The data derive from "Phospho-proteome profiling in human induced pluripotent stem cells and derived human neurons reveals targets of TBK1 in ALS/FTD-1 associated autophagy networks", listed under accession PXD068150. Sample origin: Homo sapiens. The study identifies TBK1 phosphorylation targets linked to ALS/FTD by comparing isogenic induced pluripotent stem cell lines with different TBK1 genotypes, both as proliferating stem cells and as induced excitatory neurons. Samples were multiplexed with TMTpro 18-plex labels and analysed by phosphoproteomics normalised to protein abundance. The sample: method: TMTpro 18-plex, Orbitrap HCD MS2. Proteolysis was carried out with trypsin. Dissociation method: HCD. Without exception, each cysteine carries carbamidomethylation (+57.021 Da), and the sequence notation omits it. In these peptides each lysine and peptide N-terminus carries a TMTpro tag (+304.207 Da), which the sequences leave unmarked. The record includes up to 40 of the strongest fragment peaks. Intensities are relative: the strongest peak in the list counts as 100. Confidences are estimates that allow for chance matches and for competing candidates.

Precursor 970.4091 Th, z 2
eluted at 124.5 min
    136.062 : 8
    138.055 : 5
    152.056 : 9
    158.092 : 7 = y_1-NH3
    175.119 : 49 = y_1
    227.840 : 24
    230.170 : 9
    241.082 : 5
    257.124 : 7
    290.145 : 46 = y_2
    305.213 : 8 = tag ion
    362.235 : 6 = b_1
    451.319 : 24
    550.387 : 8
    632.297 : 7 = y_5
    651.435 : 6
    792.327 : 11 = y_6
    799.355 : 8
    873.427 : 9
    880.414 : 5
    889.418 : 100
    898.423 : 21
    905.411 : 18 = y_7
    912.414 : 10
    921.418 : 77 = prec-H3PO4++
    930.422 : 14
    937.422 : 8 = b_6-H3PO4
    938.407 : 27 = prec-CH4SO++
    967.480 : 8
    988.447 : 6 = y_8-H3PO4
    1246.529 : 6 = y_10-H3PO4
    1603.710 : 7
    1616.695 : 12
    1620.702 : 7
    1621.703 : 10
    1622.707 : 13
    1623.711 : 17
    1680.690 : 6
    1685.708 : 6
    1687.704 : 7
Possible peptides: {"GSM[+15.9949]EET[+79.9663]LCNIDDR": "high"}
Elemental formula: C67[13C]7H124N19[15N]2O33PS2 | Monoisotopic mass: 1938.8025 Da | Share of listed intensity explained: 43% | Bonds covered: 6 of 12 | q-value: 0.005 | Measured neutral mass: 1938.804 Da | Termini: one end was not made by the enzyme